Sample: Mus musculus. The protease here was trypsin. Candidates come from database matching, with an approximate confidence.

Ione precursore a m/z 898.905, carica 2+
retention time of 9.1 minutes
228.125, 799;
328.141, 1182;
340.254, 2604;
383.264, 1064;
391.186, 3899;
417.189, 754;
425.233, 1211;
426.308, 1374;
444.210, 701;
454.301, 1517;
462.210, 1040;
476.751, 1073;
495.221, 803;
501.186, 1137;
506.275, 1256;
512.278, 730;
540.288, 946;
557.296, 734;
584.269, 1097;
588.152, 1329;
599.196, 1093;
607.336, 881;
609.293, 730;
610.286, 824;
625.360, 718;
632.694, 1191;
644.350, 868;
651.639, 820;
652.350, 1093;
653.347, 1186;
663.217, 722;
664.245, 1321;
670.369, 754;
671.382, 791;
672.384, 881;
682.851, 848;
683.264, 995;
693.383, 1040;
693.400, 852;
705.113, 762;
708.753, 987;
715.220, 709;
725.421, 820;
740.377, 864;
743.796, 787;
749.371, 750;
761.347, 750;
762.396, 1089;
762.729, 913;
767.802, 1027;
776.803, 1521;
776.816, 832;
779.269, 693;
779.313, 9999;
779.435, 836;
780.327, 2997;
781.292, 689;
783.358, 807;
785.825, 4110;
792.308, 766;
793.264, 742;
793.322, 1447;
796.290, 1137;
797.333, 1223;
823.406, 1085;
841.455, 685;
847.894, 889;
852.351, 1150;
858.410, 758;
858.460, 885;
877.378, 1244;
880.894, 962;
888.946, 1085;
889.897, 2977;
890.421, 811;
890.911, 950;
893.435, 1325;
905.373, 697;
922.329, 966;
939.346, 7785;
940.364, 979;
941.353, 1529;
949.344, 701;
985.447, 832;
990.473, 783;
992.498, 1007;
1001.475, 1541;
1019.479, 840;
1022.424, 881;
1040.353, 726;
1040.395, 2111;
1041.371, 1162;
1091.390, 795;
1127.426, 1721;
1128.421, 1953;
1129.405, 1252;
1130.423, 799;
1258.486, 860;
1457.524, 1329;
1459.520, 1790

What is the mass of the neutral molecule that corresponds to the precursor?
The expression (m/z − 1.00728) × 2 evaluates to 1795.795 Da.

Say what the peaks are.
- y3, 391.186
- y6, 779.313
- y7, 939.346
- y8, 1040.395
- y9, 1127.426
- y12, 1457.524
- y13 2+, 785.825
- b3, 340.254
- b4, 454.301
- b6, 670.369
- b8, 858.460
- y5-H2O, 664.245
- y7-NH3, 922.329
- y13-H2O 2+, 776.816
- b6-NH3, 653.347
- b7-NH3, 740.377
- b9-NH3, 1001.475
- a4, 426.308
- p-H2O 2+, 889.897
- int. LNSE, 444.210
- y9 13C, 1128.421

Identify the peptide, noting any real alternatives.
ILLNSESTC[Carbamidomethyl]PMC[Carbamidomethyl]SER
Confidence: 99%

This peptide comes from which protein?
WD repeat-containing protein 19 (Wdr19, Q3UGF1), residues 1306 to 1320.